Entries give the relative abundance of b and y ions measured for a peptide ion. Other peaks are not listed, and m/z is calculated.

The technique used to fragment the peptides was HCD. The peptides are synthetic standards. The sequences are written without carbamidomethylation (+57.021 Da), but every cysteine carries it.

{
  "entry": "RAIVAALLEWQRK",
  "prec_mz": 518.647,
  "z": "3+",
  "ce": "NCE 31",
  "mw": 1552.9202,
  "mz": [147.113, 291.690, 303.214, 309.180, 341.230, 348.232, 373.701, 404.774, 430.243, 431.272, 440.298, 469.295, 486.785, 511.335, 522.303, 582.372, 617.352, 695.456, 704.415, 746.394, 808.540, 859.478, 937.583, 972.562],
  "int": [19, 7, 5, 17, 1, 7, 12, 1, 26, 17, 2, 1, 8, 10, 3, 81, 53, 100, 7, 70, 16, 29, 16, 2],
  "ion": ["y1", "b6^2", "y2", "y4^2", "b3", "b7^2", "y5^2", "b8^2", "y6^2", "y3", "b4", "b9^2", "y7^2", "b5", "y8^2", "b6", "y4", "b7", "b12^2", "y5", "b8", "y6", "b9", "y7"]
}

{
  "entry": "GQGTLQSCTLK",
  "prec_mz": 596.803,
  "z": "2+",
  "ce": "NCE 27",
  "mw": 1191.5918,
  "mz": [147.113, 186.087, 243.109, 260.197, 344.156, 361.245, 425.229, 457.241, 475.752, 504.263, 521.275, 568.292, 585.299, 608.307, 736.366, 849.450, 950.498, 1007.519],
  "int": [12, 60, 13, 6, 10, 7, 5, 4, 1, 4, 11, 5, 2, 57, 57, 45, 19, 100],
  "ion": ["y1", "b2", "b3", "y2", "b4", "y3", "y7^2", "b5", "y8^2", "y9^2", "y4", "y10^2", "b6", "y5", "y6", "y7", "y8", "y9"]
}

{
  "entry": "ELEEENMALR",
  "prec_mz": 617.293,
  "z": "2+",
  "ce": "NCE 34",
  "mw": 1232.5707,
  "mz": [175.119, 243.134, 288.203, 372.177, 733.366, 862.409, 991.451, 1104.535],
  "int": [41, 21, 32, 8, 81, 95, 100, 5],
  "ion": ["y1", "b2", "y2", "b3", "y6", "y7", "y8", "y9"]
}

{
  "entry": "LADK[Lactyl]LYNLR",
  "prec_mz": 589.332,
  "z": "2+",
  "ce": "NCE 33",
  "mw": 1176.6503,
  "mz": [175.119, 185.128, 288.203, 300.155, 402.246, 439.758, 497.272, 500.271, 532.790, 565.309, 613.356, 678.393, 776.419, 878.509, 993.536, 1064.573],
  "int": [32, 24, 13, 8, 23, 8, 3, 10, 2, 85, 8, 83, 4, 42, 100, 54],
  "ion": ["y1", "b2", "y2", "b3", "y3", "y6^2", "y7^2", "b4", "y8^2", "y4", "b5", "y5", "b6", "y6", "y7", "y8"]
}

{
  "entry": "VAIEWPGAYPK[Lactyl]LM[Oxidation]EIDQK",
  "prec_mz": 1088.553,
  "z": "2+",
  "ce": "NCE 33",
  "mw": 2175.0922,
  "mz": [147.113, 171.113, 275.171, 284.197, 390.198, 413.239, 503.282, 595.310, 599.319, 632.325, 676.842, 696.372, 699.377, 779.360, 789.398, 824.430, 882.437, 892.444, 1092.561, 1189.613, 1352.677, 1397.746, 1423.714, 1480.735, 1577.788, 1763.867],
  "int": [16, 28, 16, 41, 16, 45, 9, 9, 20, 13, 3, 5, 3, 14, 14, 4, 9, 20, 5, 100, 22, 5, 7, 12, 88, 8],
  "ion": ["y1", "b2", "y2", "b3", "y3", "b4", "y4", "y9^2", "b5", "y5", "y10^2", "b6", "b12^2", "y6", "y13^2", "b8", "y14^2", "y7", "y8", "y9", "y10", "b12", "y11", "y12", "y13", "y14"]
}

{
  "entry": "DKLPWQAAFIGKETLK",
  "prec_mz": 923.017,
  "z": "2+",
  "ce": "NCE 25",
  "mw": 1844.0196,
  "mz": [147.113, 244.129, 260.197, 357.213, 361.245, 454.266, 490.287, 640.345, 675.404, 696.388, 744.914, 768.404, 788.488, 793.422, 801.456, 839.441, 849.964, 865.504, 910.478, 935.556, 1006.593, 1057.547, 1077.630, 1170.631, 1205.689, 1391.768, 1488.821],
  "int": [2, 10, 3, 24, 6, 1, 2, 3, 8, 3, 100, 6, 5, 2, 32, 5, 9, 16, 3, 6, 7, 2, 9, 6, 6, 2, 12],
  "ion": ["y1", "b2", "y2", "b3", "y3", "b4", "y4", "b5", "y6", "y12^2", "y13^2", "b6", "y7", "b14^2", "y14^2", "b7", "b15^2", "y15^2", "b8", "y8", "y9", "b9", "y10", "b10", "y11", "y12", "y13"]
}

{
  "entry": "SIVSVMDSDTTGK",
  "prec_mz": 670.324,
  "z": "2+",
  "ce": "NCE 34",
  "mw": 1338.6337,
  "mz": [147.113, 201.123, 204.134, 305.182, 387.224, 406.230, 608.289, 723.316, 854.356, 953.424],
  "int": [30, 22, 14, 18, 14, 19, 35, 47, 100, 62],
  "ion": ["y1", "b2", "y2", "y3", "b4", "y4", "y6", "y7", "y8", "y9"]
}

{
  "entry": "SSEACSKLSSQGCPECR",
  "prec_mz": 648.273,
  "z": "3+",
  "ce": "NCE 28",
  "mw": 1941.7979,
  "mz": [175.071, 175.119, 281.126, 304.114, 335.150, 361.141, 375.151, 389.652, 453.681, 464.192, 475.716, 497.197, 519.232, 535.182, 561.245, 583.261, 611.772, 661.303, 691.787, 704.819, 721.276, 750.309, 778.297, 784.834, 820.353, 863.393, 884.874, 906.356, 928.390, 950.425, 993.388, 1037.457, 1080.420, 1165.515, 1193.504, 1222.537],
  "int": [22, 3, 18, 15, 10, 6, 13, 2, 4, 3, 2, 3, 2, 4, 100, 3, 5, 9, 3, 27, 16, 3, 55, 57, 71, 9, 39, 8, 3, 7, 8, 4, 10, 2, 6, 3],
  "ion": ["b2", "y1", "y4^2", "b3", "y2", "y5^2", "b4", "y6^2", "y7^2", "y3", "b9^2", "y8^2", "b10^2", "b5", "y4", "b11^2", "b12^2", "y11^2", "b13^2", "y12^2", "y5", "b7", "y6", "y13^2", "y14^2", "b8", "y15^2", "y7", "y16^2", "b9", "y8", "b10", "y9", "b11", "y10", "b12"]
}

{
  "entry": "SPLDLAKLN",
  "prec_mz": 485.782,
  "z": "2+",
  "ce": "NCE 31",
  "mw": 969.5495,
  "mz": [133.061, 185.092, 374.240, 413.203, 442.266, 445.277, 558.361, 673.388, 786.472],
  "int": [28, 100, 62, 39, 93, 50, 49, 64, 68],
  "ion": ["y1", "b2", "y3", "b4", "y8^2", "y4", "y5", "y6", "y7"]
}

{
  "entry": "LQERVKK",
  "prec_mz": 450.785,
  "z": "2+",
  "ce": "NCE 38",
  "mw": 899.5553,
  "mz": [147.113, 242.150, 275.208, 377.732, 527.294, 530.377, 659.420, 754.457, 787.478],
  "int": [76, 26, 21, 7, 36, 16, 86, 43, 100],
  "ion": ["y1", "b2", "y2", "b6^2", "b4", "y4", "y5", "b6", "y6"]
}

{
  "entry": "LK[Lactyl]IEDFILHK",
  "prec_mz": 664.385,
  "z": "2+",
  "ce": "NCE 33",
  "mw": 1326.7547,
  "mz": [147.113, 284.172, 314.207, 397.256, 427.292, 510.340, 607.843, 657.408, 772.435, 818.429, 901.478, 1014.562, 1214.678],
  "int": [31, 49, 100, 20, 9, 5, 9, 7, 16, 6, 36, 71, 8],
  "ion": ["y1", "y2", "b2", "y3", "b3", "y4", "y9^2", "y5", "y6", "b6", "y7", "y8", "y9"]
}

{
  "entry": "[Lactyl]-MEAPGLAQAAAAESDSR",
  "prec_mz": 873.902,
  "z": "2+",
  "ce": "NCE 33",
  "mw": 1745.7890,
  "mz": [175.119, 262.151, 593.253, 672.331, 806.364, 877.401, 1005.460, 1076.497, 1343.655],
  "int": [34, 18, 9, 27, 13, 17, 19, 39, 100],
  "ion": ["y1", "y2", "y5", "y14^2", "y8", "y9", "y10", "y11", "y14"]
}